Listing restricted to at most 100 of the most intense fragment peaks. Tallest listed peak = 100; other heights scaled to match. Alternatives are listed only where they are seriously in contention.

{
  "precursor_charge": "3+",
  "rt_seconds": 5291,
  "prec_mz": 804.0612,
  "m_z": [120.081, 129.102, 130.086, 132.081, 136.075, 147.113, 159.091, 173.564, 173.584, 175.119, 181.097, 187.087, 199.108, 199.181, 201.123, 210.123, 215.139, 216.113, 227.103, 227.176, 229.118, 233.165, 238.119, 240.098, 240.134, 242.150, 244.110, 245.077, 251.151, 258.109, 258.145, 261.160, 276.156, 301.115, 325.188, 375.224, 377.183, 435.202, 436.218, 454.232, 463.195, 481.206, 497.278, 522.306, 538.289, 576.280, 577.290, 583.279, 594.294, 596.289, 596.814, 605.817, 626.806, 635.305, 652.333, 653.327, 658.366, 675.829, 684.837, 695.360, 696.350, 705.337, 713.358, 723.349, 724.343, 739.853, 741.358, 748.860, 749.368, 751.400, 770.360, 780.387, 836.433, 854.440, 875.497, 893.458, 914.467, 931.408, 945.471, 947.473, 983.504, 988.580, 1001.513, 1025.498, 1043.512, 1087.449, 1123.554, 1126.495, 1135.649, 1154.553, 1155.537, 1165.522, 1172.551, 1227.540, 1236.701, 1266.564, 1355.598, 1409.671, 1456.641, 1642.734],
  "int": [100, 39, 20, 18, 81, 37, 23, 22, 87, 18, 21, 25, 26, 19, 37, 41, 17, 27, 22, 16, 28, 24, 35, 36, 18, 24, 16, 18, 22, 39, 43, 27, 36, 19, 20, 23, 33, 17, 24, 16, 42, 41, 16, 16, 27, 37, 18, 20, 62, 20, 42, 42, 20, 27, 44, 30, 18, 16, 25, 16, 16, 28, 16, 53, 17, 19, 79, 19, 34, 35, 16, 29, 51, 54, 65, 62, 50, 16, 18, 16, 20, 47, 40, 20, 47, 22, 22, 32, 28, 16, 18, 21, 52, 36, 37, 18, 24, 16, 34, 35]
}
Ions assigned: 120.08 imm F, 129.10 y(1)-H2O, 130.09 y(1)-NH3, 136.08 imm Y, 147.11 y(1), 181.10 int T[-18.0106]P, 199.11 int PE-CO, 201.12 int VE-CO, 227.10 int PE, 229.12 int VE, 233.17 int LF-CO, 238.12 int GT[-18.0106]P, 245.08 b(2), 251.15 int HL, 258.15 y(2)-H2O, 261.16 int LF, 276.16 y(2), 375.22 y(3), 377.18 int YVN, 463.20 b(4)-H2O, 481.21 b(4), 538.29 y(4), 576.28 b(5)-H2O, 594.29 b(5), 635.31 y(10)++, 652.33 y(5), 705.34 y(12)++, 723.35 b(6)-H2O, 739.85 b(13)-H2O++, 741.36 b(6), 748.86 b(13)++, 749.37 b(13)++ 13C, 751.40 y(6), 770.36 y(13)-NH3++, 836.43 b(7)-H2O, 854.44 b(7), 914.47 y(7), 983.50 b(8)-H2O, 1001.51 b(8), 1025.50 y(8)-H2O, 1043.51 y(8), 1123.55 b(10)-H2O, 1172.55 y(9), 1409.67 y(12)
Best candidate: EDVHLFLFGT[-18.0106]PEEYVNYVEK
Probability correct: 90%
Mods: dehydration on T10
Chemical formula: C114H160N24O34
Mass error: +3.7 ppm
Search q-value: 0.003
Source protein: ABPA2 (Scgb1b2, O35176)
Location: 31-50
Organism: Mus musculus
Neutral mass: 2409.162 Da

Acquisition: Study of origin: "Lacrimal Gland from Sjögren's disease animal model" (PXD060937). Species of origin: Mus musculus. The sample: material: lacrimal gland; strain: BALB/c; health: healthy control; time: 38 weeks of age; extract: urea lysate, S-Trap tryptic digest. Proteins were digested with trypsin. The instrument in this experiment was Orbitrap Fusion ETD; ions were fragmented by HCD.